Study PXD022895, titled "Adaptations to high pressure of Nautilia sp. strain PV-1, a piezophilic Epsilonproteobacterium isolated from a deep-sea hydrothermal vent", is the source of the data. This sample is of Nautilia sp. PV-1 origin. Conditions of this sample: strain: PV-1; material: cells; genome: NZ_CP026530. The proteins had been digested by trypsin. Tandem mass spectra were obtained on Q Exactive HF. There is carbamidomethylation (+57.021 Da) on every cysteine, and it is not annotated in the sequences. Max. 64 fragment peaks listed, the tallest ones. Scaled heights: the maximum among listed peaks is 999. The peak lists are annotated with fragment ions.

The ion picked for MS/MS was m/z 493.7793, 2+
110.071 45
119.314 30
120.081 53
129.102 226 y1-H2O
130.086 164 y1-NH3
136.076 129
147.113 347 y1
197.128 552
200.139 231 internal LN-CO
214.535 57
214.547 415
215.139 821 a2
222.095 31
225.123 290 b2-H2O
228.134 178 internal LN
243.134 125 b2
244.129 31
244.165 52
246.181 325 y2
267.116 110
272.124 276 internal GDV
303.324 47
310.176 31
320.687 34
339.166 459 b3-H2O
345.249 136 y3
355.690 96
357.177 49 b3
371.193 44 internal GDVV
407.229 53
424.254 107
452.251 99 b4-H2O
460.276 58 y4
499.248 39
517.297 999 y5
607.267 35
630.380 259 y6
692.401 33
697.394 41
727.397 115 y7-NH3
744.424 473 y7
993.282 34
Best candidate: ELNIGDVVK
How sure: 99%
Theoretical neutral mass: 985.5444 Da; Mass error: -0.4 ppm; Bonds covered: 7 of 8; From protein: 30S ribosomal protein S1 (NAMH_0911, B9L9K6); Protein positions: 158-166; Precursor neutral mass: 985.544 Da; Order not shown by the fragments: E1-L2